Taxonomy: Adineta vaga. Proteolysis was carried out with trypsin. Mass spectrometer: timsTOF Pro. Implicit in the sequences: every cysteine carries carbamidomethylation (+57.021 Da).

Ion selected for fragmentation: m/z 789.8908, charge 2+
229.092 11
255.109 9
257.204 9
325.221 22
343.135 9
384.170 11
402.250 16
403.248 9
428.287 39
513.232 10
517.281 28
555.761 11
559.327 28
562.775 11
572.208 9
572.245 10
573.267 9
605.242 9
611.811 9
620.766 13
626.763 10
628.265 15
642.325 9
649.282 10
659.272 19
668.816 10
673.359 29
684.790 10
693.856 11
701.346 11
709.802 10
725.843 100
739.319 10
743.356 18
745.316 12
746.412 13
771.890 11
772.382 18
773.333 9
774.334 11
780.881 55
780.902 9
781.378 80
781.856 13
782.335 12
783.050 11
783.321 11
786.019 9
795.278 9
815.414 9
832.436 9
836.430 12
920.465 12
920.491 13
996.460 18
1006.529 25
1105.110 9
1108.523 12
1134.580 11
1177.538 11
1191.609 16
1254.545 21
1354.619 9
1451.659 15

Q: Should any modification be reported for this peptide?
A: None.

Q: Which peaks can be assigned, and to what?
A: {"402.250": "y3", "517.281": "y4", "673.359": "y6", "836.430": "y7", "996.460": "y8", "555.761": "y9(2+)", "1254.545": "y11", "725.843": "y13(2+)", "325.221": "b3", "743.356": "b7", "1177.538": "b11", "668.816": "y12-NH3(2+)", "780.881": "precursor-H2O(2+)", "781.378": "precursor-NH3(2+)"}

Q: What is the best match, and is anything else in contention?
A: KPVGSNCYGVDLNR
Posterior probability: 0.99

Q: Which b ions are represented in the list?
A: b3, b7 and b11.

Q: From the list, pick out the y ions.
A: y3, y4, y6, y7, y8, y9, y11 and y13.

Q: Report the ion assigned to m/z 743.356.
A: The ion at m/z 743.356 is b7, corresponding to the first 7 residues (KPVGSNC), charge 1+.

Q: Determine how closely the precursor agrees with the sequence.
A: The error is +3.2 ppm relative to the theoretical m/z of 789.8883.